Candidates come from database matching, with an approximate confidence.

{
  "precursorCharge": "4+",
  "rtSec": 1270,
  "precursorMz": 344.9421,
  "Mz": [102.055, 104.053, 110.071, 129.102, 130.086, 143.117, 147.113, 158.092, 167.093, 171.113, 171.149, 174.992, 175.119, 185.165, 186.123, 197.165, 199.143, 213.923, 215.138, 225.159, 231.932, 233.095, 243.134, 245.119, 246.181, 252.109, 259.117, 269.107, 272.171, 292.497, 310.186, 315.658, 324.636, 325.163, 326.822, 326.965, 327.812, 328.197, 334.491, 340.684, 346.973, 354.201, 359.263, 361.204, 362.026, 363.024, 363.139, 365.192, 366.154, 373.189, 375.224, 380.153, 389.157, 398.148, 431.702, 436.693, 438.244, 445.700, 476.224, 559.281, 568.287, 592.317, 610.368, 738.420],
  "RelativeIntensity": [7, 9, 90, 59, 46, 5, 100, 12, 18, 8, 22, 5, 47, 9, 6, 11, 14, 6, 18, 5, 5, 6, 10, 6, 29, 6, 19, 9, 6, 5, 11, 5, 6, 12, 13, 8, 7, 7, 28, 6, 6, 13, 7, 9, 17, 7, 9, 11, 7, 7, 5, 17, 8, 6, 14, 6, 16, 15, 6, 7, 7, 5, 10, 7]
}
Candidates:
#1 KLEMHQGH[Carbamidomethyl]LVK | 70%
Measured neutral mass: 1375.739 Da
Fragment annotation: imm E = 102.055 | imm M = 104.053 | imm H = 110.071 | y1-H2O = 129.102 | y1-NH3 = 130.086 | y1 = 147.113 | b2-NH3 = 225.159 | y2 = 246.181 | y7^3 = 292.497 | precursor-NH3^4 = 340.684 | b3-NH3 = 354.201 | y3 = 359.263 | y6-NH3^2 = 361.204 | GH[Carbamidomethyl]L internal = 365.192 | EMH internal = 398.148 | y7^2 = 438.244 | y9-H2O^2 = 559.281 | y9^2 = 568.287 | y5 = 610.368 | y6 = 738.420

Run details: The protein sample was treated with trypsin for digestion. Instrument: Q Exactive HF; fragmentation: HCD.